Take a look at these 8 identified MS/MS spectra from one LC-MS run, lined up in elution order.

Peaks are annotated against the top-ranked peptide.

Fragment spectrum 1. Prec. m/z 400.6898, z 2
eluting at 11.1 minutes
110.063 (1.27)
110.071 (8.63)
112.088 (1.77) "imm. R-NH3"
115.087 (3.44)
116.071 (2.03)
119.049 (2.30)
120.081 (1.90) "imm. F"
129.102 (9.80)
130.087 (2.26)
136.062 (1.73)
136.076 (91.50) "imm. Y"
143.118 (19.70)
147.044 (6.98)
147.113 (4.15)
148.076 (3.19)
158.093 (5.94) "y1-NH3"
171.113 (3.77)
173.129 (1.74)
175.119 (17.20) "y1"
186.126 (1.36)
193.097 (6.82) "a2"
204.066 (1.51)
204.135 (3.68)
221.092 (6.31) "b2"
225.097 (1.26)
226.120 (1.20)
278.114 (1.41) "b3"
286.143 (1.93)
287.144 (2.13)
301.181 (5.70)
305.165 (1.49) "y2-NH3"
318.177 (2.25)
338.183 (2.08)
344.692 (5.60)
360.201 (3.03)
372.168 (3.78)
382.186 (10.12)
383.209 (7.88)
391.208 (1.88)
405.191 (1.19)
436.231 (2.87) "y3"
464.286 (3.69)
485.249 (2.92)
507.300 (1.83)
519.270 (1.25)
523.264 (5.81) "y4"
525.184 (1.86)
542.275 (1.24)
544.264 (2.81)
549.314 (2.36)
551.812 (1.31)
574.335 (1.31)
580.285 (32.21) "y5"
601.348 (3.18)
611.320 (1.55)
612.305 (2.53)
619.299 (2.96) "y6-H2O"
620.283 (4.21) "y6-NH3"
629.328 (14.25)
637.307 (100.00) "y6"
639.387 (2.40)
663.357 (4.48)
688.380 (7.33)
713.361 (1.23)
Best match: YGGSNFR 99%
Modifications: none; Precursor error: +4.7 ppm; Matched intensity: 60%; Measured neutral mass: 799.365 Da; Order taken from the database: N5-F6
Likely interfering peptide: ISHFIGK/2 at m/z 401.24, with 147.11 = y1; 204.14 = y2; 338.18 = b3; 464.29 = y4; 485.25 = b4; 601.35 = y5; 688.38 = y6

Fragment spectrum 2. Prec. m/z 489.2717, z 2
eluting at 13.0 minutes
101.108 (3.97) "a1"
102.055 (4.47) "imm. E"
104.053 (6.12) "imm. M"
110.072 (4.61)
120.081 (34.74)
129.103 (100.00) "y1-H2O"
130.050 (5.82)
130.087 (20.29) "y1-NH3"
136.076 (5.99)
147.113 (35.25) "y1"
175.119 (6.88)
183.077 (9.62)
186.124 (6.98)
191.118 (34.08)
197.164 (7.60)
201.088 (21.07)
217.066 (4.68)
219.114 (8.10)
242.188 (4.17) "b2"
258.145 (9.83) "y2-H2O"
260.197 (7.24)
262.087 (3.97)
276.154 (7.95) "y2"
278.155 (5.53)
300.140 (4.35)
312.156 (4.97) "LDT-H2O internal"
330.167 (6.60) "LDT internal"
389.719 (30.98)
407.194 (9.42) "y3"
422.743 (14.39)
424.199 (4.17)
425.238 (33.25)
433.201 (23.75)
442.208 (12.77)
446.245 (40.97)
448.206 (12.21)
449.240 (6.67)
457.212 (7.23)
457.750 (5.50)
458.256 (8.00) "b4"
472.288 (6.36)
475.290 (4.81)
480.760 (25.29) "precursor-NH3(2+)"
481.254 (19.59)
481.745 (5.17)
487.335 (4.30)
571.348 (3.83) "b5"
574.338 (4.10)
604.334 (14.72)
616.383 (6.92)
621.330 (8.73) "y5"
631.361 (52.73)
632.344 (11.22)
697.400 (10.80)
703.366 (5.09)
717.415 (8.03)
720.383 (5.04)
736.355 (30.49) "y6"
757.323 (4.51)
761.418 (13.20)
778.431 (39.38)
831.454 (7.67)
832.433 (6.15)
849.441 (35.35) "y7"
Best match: KLDTIMEK 98%
Modifications: none; Precursor error: +2.6 ppm; Matched intensity: 35%; Measured neutral mass: 976.529 Da; Order taken from the database: none

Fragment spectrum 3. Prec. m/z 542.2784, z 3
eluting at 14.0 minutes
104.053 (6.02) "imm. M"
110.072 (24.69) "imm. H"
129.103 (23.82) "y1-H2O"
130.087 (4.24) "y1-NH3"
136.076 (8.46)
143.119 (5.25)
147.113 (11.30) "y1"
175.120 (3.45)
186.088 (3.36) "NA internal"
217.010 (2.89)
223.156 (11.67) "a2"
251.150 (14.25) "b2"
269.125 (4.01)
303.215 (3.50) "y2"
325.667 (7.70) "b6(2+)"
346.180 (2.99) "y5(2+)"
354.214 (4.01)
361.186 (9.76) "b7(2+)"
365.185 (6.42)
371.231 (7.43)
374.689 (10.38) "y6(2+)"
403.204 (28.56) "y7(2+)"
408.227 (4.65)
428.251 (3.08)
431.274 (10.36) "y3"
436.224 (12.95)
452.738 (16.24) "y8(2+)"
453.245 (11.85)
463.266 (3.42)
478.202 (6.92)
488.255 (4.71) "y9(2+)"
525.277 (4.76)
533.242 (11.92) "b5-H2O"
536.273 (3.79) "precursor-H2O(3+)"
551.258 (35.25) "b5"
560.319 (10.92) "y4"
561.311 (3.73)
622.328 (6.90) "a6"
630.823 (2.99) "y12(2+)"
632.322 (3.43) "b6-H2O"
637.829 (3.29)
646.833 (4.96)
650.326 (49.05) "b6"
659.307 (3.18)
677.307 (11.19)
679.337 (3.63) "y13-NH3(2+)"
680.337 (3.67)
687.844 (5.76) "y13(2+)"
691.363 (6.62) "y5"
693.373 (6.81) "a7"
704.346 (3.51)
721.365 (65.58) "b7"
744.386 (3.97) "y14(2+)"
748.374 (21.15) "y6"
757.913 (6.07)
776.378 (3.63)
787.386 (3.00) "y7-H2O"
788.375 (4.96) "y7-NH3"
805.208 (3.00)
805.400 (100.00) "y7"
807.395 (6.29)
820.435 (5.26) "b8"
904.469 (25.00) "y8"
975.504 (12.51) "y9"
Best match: HLNADVAVGGMEQRK 99%
Modifications: none; Precursor error: -1.1 ppm; Matched intensity: 80%; Measured neutral mass: 1623.813 Da; Order taken from the database: A4-D5

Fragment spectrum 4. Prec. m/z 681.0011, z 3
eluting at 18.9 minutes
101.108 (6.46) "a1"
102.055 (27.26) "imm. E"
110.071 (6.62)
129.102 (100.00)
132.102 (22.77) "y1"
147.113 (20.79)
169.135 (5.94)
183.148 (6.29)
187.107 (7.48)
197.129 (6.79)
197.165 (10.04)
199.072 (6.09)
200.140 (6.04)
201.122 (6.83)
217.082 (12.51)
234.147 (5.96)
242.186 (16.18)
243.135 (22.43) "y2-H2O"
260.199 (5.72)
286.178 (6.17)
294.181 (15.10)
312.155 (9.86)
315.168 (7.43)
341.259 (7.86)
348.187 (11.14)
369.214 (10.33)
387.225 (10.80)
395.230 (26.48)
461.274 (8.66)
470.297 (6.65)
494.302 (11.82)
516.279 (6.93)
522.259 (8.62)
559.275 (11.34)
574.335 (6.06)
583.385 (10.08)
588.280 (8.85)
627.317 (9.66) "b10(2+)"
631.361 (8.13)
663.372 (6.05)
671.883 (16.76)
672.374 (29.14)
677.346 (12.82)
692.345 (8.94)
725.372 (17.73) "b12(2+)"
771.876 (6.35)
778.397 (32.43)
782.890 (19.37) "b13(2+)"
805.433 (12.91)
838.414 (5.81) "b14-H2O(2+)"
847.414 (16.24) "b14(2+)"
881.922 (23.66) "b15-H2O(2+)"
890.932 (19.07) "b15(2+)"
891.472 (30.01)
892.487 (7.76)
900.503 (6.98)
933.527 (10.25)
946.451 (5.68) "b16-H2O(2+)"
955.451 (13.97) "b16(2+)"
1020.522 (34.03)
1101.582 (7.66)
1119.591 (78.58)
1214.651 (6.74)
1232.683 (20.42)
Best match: KNKDM(ox)EYKVTPVDESEL 90%
Modifications: oxidation on M5; Precursor error: +4.6 ppm; Matched intensity: 22%; Measured neutral mass: 2039.981 Da; Order taken from the database: K1-T10, P11-V12
Likely interfering peptide: KIVEITSELNSK/2 at m/z 680.89, with 147.11 = y1; 234.15 = y2; 242.19 = b2; 341.26 = b3; 461.27 = y4; 470.30 = b4; 583.39 = b5; 677.35 = y6; 778.40 = y7; 900.50 = b8; 1020.52 = y9; 1119.59 = y10; 1232.68 = y11

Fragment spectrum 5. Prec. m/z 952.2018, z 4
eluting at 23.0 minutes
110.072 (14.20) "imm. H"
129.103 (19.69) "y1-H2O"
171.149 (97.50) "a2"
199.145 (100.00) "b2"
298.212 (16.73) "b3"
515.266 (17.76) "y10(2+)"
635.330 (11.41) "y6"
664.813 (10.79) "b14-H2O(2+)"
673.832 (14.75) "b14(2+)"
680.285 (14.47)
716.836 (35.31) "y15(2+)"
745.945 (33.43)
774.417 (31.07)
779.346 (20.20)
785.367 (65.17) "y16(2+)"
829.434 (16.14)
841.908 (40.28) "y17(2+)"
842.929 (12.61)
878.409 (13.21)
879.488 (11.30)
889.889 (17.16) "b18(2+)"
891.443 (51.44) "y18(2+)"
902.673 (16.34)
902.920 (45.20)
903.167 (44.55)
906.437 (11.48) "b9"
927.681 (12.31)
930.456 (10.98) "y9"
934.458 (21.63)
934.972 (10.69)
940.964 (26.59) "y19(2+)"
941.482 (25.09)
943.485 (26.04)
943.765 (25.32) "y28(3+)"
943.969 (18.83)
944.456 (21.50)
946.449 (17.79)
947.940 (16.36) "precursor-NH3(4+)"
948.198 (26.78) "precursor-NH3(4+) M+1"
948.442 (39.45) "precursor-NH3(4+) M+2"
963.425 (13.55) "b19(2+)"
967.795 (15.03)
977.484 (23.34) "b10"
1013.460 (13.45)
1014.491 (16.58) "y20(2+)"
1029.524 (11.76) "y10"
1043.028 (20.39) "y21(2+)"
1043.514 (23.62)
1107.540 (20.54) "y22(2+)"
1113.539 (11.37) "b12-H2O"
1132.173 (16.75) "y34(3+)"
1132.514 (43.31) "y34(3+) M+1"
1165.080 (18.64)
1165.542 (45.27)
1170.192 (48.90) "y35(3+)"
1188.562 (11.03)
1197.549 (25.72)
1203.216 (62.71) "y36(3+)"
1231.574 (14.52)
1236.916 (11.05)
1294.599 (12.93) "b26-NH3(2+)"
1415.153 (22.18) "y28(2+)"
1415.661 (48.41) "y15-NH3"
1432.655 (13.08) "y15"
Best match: VVVNGNADHAPGNTMDEGFVVIHGSSGDVTGHSMRGGK 90%
Modifications: none; Precursor error: +2.2 ppm; Matched intensity: 64%; Measured neutral mass: 3804.778 Da; Order taken from the database: G5-H9, P11-T14, M15-D16, G24-D28, T30-H32, S33-K38

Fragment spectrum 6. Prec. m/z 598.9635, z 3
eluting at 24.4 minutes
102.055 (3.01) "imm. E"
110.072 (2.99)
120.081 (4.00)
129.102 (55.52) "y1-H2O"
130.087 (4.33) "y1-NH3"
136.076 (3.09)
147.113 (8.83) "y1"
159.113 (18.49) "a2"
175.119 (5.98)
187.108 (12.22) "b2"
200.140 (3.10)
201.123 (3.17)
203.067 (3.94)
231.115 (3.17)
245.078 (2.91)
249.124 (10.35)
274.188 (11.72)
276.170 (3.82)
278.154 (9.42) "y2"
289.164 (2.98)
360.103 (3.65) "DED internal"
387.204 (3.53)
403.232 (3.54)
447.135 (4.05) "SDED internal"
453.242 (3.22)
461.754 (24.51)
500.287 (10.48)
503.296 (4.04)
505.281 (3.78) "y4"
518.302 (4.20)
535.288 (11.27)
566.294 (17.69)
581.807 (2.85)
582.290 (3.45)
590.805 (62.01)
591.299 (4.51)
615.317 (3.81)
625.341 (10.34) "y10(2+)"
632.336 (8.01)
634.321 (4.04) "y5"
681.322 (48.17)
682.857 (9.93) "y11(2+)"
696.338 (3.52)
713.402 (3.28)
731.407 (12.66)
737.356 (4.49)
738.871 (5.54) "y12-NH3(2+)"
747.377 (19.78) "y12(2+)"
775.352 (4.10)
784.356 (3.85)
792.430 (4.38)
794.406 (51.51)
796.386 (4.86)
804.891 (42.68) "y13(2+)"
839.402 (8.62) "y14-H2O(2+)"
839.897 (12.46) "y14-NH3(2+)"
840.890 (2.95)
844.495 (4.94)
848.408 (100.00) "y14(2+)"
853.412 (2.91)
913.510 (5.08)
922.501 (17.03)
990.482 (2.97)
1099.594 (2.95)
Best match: VSDEDISRMKENLMK 99%
Modifications: none; Precursor error: +1.9 ppm; Matched intensity: 45%; Measured neutral mass: 1793.869 Da; Order taken from the database: I6-K10, N12-L13
Likely interfering peptide: EFKIDYEVR/2 at m/z 599.81, with 175.12 = y1; 274.19 = y2; 403.23 = y3; 518.30 = b4; 566.29 = y4; 681.32 = y5; 794.41 = y6; 796.39 = b6; 922.50 = y7

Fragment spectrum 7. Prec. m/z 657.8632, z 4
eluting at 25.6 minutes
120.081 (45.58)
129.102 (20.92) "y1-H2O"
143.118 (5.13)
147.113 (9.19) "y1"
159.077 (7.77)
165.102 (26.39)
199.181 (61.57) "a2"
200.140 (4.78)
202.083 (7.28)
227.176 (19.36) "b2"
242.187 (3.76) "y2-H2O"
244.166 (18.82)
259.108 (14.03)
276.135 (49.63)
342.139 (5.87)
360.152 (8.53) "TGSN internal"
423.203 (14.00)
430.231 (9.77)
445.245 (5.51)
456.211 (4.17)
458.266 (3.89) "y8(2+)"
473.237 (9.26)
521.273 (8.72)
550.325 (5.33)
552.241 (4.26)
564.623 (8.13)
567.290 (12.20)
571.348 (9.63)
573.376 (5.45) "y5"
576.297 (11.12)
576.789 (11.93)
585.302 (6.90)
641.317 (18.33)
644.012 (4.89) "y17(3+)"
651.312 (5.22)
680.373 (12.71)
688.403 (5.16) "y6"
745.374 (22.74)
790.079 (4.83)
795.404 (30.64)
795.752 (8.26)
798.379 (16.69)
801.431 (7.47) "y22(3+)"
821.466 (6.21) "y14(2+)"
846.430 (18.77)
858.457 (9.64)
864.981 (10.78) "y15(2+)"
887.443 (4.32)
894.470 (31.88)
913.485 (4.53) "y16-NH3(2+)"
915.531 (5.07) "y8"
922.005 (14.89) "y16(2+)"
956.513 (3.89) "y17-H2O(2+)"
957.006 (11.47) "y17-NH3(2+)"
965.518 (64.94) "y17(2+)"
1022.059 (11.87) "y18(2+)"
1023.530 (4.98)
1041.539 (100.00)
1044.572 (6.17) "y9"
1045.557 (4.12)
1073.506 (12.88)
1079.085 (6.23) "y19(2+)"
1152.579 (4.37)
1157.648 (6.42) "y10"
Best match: LITGSNISNSNELKIENIDKNAIK 99%
Modifications: none; Precursor error: +4.1 ppm; Matched intensity: 33%; Measured neutral mass: 2627.424 Da; Order taken from the database: T3-S5, N11-K14, N17-I18, K20-I23
Likely interfering peptide: FQFVDIHGEPK/2 at m/z 658.84, with 244.17 = y2; 276.14 = b2; 423.20 = b3; 430.23 = y4; 567.29 = y5; 680.37 = y6; 795.40 = y7; 887.44 = b7; 894.47 = y8; 1041.54 = y9; 1073.51 = b9

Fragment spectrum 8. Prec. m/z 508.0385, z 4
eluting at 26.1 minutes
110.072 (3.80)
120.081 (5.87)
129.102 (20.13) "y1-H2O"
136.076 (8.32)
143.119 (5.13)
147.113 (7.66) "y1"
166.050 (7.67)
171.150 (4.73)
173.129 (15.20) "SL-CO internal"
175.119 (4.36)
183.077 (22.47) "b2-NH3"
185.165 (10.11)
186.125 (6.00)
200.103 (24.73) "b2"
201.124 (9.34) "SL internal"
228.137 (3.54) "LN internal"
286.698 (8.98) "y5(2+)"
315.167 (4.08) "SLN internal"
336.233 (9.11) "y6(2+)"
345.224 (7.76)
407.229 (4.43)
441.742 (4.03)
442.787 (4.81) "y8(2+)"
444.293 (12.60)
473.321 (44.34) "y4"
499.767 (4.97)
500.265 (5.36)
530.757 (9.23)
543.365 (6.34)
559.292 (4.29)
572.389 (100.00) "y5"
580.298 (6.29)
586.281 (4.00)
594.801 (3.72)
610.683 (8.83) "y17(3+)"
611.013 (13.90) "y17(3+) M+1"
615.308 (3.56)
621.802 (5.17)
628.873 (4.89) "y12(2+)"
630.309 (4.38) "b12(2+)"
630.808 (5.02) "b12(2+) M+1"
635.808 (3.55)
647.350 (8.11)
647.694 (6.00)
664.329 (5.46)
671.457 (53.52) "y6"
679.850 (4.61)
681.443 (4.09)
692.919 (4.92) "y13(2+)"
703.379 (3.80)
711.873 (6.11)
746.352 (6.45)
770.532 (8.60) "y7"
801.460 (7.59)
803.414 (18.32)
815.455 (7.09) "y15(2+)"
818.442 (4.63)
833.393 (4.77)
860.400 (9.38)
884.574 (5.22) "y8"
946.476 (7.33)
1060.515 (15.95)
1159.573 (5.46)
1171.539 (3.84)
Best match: AQSLNMKDSGLNVVVGLRK 99%
Modifications: none; Precursor error: +4.9 ppm; Matched intensity: 60%; Measured neutral mass: 2028.125 Da; Order taken from the database: A1-Q2, S3-L4, N5-M6, D8-L11, G16-R18

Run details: Organisms in this study: Nitratidesulfovibrio vulgaris str. Hildenborough and Methanococcus maripaludis S2. The study examines how membrane proteins change when the methanogenic archaeon Methanococcus maripaludis grows in syntrophic coculture with the bacterium Desulfovibrio vulgaris. Monocultures of each partner and cocultures were grown anaerobically in CCMA medium to stationary phase, in 5 biological replicates each, and analysed by label-free proteomics. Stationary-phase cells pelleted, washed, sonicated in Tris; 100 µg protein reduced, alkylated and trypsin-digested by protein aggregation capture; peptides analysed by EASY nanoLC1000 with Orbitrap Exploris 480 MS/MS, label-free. The sample: treatment: monoculture; material: whole cells; medium: CCMA medium, anaerobic, 37 °C; time: stationary phase. The digest was prepared with trypsin. Setup: Orbitrap Exploris 480, HCD.